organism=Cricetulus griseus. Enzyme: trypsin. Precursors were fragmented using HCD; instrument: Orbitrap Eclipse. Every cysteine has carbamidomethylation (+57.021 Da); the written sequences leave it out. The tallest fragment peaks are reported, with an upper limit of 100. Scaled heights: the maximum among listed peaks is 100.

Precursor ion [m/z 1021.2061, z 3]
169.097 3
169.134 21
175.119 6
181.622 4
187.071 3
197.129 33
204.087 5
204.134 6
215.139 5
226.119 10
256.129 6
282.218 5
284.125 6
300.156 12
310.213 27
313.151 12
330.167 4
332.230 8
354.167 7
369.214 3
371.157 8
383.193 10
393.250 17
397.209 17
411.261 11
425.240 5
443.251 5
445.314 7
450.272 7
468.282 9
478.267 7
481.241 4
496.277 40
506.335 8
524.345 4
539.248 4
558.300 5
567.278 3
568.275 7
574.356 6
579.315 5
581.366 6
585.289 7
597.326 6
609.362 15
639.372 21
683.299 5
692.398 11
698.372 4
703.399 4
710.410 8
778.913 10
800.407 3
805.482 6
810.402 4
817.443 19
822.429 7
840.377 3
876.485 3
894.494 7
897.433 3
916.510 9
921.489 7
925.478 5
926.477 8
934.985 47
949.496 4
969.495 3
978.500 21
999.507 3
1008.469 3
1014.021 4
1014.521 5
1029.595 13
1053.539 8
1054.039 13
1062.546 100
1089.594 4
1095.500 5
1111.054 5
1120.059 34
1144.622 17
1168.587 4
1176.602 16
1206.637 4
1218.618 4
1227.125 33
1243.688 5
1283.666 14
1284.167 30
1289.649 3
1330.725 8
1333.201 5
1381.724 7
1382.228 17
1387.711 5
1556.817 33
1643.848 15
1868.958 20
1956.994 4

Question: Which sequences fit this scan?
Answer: ADLPVITIDPASPQSPESVDLVNEELKGK
Confidence: 0.99

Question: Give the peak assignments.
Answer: 204.13 y2, 332.23 y3, 445.31 y4, 574.36 y5, 703.40 y6, 817.44 y7, 916.51 y8, 1029.60 y9, 1144.62 y10, 1243.69 y11, 1330.73 y12, 1556.82 y14, 778.91 y14^2, 1643.85 y15, 822.43 y15^2, 1868.96 y17, 934.99 y17^2, 978.50 y18^2, 1014.02 y19^2, 1062.55 y20^2, 1120.06 y21^2, 1176.60 y22^2, 1227.13 y23^2, 1283.67 y24^2, 1333.20 y25^2, 1381.72 y26^2, 921.49 y26^3, 187.07 b2, 300.16 b3, 397.21 b4, 496.28 b5, 609.36 b6, 710.41 b7, 926.48 y17-17^2, 969.50 y18-18^2, 1053.54 y20-18^2, 1054.04 y20-17^2, 1111.05 y21-18^2, 1218.62 y23-17^2, 478.27 b5-18, 692.40 b7-18, 805.48 b8-18, 369.21 a4, 468.28 a5, 581.37 a6, 169.10 int. PA, 169.13 int. PV-28, 197.13 int. PV, 215.14 int. IT, 226.12 int. PQ, 256.13 int. PAS, 284.13 int. DPA, 310.21 int. LPV, 313.15 int. SPQ, 330.17 int. TID, 371.16 int. DPAS, 411.26 int. PVIT, 425.24 int. DLPV, 443.25 int. ITID, 481.24 int. PASPQ, 524.35 int. PVITI, 539.25 int. PQSPE, 568.28 int. PASPQS, 639.37 int. PVITID, 1014.52 y19^2 13C, 1284.17 y24^2 13C, 1382.23 y26^2 13C